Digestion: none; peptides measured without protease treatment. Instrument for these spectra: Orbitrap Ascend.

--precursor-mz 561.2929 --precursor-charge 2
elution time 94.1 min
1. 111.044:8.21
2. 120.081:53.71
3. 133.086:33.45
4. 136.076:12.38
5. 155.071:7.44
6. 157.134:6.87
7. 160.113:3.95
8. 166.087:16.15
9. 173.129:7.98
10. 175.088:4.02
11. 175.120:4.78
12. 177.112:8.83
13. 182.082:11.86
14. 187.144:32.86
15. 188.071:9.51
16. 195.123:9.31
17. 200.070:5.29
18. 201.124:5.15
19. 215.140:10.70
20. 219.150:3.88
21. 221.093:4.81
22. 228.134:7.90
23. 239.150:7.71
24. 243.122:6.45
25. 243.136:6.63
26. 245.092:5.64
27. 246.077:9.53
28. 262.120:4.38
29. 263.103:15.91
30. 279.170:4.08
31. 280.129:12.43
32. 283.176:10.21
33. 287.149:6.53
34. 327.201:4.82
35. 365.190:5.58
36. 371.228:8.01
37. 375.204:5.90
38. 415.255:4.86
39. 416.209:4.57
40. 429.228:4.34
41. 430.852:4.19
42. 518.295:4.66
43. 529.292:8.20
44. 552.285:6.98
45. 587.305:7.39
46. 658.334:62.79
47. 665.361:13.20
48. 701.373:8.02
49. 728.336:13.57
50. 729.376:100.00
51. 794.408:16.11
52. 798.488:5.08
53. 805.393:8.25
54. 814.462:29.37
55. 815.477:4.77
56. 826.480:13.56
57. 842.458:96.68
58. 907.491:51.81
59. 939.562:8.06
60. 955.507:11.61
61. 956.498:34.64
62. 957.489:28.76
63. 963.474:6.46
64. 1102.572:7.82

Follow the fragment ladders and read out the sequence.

In neutral form, the 2+ precursor at m/z 561.2929 has a mass of 1120.571 Da.

b ladder, starting at 1.007 for a proton, read from the N-terminus:
b ion 416.209: +415.202 = a gap that this step does not resolve
b ion 529.292: +113.083 = L/I
b ion 658.334: +129.042 = E
b ion 729.376: +71.042 = A
b ion 842.458: +113.082 = L/I
b ion 956.498: +114.040 = N
Remaining mass between the last b ion and MH+ - H2O: 147.07 = F

From these steps alone: (415.202 Da)LEALNF. Read L as L or I.

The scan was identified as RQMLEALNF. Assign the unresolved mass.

RQM weighs 415.200, for the gap of 415.202.
Peptide mass: 1120.570 Da (calculated).

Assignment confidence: 99%
What each peak is:
120.08,F immonium
166.09,y1
215.14,internal-LE-CO
228.13,internal-LN
243.14,internal-LE
262.12,y2-H2O
263.10,y2-NH3
280.13,y2
365.19,b6(2+)
375.20,y3-H2O
416.21,b3
529.29,b4
552.29,precursor-H2O(2+)
658.33,b5
701.37,a6
729.38,b6
814.46,a7
842.46,b7
956.50,b8